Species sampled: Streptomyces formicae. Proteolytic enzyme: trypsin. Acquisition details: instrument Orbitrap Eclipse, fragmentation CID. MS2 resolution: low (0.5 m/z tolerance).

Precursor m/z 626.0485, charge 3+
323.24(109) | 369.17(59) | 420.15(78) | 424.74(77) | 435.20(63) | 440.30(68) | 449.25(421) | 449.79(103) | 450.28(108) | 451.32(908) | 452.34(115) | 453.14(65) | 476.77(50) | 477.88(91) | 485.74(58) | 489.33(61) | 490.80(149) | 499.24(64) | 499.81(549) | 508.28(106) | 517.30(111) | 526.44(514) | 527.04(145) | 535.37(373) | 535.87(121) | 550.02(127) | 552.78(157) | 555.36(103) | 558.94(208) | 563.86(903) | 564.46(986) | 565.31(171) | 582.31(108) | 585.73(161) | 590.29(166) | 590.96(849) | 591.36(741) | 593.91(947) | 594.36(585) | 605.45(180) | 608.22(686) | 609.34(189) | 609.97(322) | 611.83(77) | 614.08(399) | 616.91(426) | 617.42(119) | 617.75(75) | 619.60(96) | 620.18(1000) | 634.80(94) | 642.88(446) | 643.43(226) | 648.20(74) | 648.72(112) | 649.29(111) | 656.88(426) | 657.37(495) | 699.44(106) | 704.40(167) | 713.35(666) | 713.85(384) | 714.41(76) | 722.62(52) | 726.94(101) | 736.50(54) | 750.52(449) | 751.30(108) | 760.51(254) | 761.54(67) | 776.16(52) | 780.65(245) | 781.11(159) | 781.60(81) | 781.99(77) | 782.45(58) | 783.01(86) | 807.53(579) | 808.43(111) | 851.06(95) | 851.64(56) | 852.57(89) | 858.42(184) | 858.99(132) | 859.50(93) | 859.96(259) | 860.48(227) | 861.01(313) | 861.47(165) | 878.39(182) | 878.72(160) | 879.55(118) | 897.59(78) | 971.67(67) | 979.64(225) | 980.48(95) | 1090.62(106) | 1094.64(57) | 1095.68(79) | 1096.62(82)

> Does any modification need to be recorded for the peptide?
Yes. What should be reported: a TMTpro tag on the N-terminus and a TMTpro tag on K12.

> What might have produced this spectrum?
  [TMTpro]-ALGTLHTAGWIK[TMTpro] - firm

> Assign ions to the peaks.
| m/z | ion |
|---|---|
| 620.18 | precursor-H2O+++ |
| 564.46 | y2 |
| 451.32 | y1 |
| 563.86 | b9++ |
| 713.35 | b11++ |
| 807.53 | y4 |
| 499.81 | b7++ |
| 657.37 | b10++ |
| 750.52 | y3 |
| 449.25 | b6++ |
| 535.37 | b8++ |
| 760.51 | b5 |
| 979.64 | y6 |
| 558.94 | y7++ |
| 878.39 | y5 |
| 565.31 | y2 isotope |
| 490.80 | y6++ or b7-H2O++ |
| 452.34 | y1 isotope |
| 808.43 | y4 isotope |
| 980.48 | y6 isotope |
| 897.59 | b6 |
| 761.54 | b5 isotope |
| 489.33 | b2 |

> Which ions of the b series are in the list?
b2, b5, b6, b7, b8, b9, b10 and b11.

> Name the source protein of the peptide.
Transcriptional regulator, IclR family (KY5_0747, A0A291Q2Q5), residues 39 to 50.